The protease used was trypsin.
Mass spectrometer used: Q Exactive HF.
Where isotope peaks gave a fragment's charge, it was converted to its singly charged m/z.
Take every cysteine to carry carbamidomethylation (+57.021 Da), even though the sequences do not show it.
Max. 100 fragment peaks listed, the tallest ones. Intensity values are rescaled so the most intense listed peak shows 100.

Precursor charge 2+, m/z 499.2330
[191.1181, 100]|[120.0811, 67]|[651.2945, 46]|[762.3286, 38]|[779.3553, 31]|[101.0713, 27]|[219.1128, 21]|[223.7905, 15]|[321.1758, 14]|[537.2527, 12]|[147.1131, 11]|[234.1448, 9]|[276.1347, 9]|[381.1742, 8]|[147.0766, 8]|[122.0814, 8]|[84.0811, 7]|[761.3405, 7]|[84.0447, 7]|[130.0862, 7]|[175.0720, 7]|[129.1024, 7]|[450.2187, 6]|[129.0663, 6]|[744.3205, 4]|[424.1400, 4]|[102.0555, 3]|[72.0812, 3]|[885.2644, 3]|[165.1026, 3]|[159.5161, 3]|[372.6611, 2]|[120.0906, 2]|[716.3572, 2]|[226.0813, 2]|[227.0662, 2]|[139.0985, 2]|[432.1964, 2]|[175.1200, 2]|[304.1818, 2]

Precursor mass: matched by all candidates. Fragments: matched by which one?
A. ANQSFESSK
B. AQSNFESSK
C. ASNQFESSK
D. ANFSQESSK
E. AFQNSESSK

E, that is, AFQNSESSK.

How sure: confident, 99%
Peak identities:
- 147.1131: y1
- 234.1448: y2
- 321.1758: y3
- 450.2187: y4
- 537.2527: y5
- 651.2945: y6
- 779.3553: y7
- 219.1128: b2
- 129.1024: y1-H2O
- 130.0862: y1-NH3
- 761.3405: y7-H2O
- 762.3286: y7-NH3
- 381.1742: y7-H2O++
- 191.1181: a2
- 147.0766: internal SS-CO
- 175.0720: internal SS
- 276.1347: internal FQ
- 84.0447: E-H2O immonium
- 84.0811: K-NH3 immonium
- 101.0713: Q immonium
- 102.0555: E immonium
- 120.0811: F immonium